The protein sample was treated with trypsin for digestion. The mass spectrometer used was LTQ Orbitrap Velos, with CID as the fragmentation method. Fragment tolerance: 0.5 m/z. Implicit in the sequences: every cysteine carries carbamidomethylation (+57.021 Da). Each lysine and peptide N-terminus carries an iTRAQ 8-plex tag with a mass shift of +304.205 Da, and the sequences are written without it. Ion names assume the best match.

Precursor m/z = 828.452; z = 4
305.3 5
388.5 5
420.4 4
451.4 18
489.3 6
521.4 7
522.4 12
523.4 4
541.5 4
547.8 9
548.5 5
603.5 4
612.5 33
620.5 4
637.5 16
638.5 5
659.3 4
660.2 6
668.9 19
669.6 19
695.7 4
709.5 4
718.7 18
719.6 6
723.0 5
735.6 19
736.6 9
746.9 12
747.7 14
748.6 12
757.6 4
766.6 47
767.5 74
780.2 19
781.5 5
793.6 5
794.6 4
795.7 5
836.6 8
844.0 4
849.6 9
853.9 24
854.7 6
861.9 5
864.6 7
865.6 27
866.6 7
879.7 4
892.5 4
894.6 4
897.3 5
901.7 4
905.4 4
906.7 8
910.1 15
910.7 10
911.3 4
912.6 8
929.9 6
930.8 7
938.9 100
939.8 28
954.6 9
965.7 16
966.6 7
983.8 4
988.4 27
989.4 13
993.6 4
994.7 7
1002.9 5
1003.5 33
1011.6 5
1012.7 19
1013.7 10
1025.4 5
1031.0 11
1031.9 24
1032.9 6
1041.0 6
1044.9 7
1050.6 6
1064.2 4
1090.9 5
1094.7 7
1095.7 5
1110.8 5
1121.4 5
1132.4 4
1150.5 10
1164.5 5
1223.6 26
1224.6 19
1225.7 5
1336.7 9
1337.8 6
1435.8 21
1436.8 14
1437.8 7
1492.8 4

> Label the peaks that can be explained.
451.4 -> y1 | 522.4 -> y2 | 637.5 -> y3 | 766.6 -> y4 | 865.6 -> y5 | 1012.7 -> y6 | 780.2 -> y8 2+ | 910.1 -> y10 2+ | 938.9 -> y11 2+ | 988.4 -> y12 2+ | 1044.9 -> y13 2+ | 521.4 -> b2 | 735.6 -> b4 | 836.6 -> b5 | 965.7 -> b6 | 1094.7 -> b7 | 612.5 -> b8 2+ | 1336.7 -> b9 | 1435.8 -> b10 | 718.7 -> b10 2+ | 746.9 -> b11 2+ | 1150.5 -> b15 2+ | 994.7 -> y6-H2O | 1223.6 -> b8 or b16 2+ | 523.4 -> y2 isotope | 638.5 -> y3 isotope | 736.6 -> b4 isotope | 866.6 -> y5 isotope | 966.6 -> b6 isotope | 1013.7 -> y6 isotope | 1095.7 -> b7 isotope | 1436.8 -> b10 isotope

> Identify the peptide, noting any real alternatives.
  SETITEEELVGLM[+15.9949]NKFVEDAK 0.99